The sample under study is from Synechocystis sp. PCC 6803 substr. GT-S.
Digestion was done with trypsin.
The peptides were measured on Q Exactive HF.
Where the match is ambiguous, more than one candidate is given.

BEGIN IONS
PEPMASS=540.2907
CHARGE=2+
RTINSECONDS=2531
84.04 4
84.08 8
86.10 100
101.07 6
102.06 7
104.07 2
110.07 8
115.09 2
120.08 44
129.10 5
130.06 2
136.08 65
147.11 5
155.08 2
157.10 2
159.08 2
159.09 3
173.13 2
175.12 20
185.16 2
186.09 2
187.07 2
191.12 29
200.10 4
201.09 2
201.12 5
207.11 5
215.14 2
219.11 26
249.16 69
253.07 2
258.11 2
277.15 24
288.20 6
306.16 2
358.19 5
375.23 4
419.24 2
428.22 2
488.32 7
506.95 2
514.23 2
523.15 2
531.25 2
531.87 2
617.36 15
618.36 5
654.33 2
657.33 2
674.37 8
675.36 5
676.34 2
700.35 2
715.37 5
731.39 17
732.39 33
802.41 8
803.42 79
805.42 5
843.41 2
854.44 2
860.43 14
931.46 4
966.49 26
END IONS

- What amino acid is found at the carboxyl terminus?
  Arginine, i.e. R.

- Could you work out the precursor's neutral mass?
  With 1.00728 as the proton mass, (m/z − 1.00728) × 2 = 1078.567 Da.

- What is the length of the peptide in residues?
  9 residues.

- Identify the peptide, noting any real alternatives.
  IYADELTVR
Certainty: 99%

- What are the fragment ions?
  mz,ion
84.04,E-H2O immonium
86.10,L/I immonium
102.06,E immonium
136.08,Y immonium
159.08,internal-AD-CO
173.13,internal-TV-CO
175.12,y1
187.07,internal-AD
201.12,internal-TV
215.14,internal-LT
249.16,a2
277.15,b2
375.23,y3
617.36,y5
715.37,y6-NH3
732.39,y6
803.42,y7
966.49,y8

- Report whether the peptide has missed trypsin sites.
  Missed cleavages: none.

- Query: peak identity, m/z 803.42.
  m/z 803.42 corresponds to y7, i.e. the last 7 residues (ADELTVR), charge 1+.

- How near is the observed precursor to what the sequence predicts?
  Calculated m/z: 540.2902; error: +0.9 ppm.